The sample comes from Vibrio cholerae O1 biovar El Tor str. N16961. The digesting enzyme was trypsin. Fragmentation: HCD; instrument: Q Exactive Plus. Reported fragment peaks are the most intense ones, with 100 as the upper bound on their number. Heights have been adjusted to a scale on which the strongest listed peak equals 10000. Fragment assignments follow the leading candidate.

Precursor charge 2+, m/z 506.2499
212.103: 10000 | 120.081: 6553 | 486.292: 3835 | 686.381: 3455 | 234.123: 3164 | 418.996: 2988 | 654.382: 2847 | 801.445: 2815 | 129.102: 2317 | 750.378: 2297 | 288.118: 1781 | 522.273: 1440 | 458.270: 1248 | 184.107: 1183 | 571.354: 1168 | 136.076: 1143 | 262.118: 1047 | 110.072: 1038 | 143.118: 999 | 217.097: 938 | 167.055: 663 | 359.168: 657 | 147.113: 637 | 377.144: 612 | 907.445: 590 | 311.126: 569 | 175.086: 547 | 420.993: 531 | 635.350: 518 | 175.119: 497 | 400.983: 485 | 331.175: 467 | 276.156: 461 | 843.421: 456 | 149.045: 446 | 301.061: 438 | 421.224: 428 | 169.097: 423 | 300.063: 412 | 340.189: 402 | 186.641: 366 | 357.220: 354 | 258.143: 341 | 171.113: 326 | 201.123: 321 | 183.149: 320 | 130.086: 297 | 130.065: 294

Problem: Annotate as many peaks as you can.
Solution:
ion	m/z
imm. F	120.081
y1	175.119
a2	234.123
b2	262.118
b3	377.144
y3	421.224
y4-CH4SO	458.270
y4	522.273
y5-CH4SO	571.354
y5	635.350
y6-CH4SO	686.381
y6	750.378

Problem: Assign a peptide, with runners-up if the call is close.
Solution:
1. NFDITVM(+15.99)R (confidence 0.99)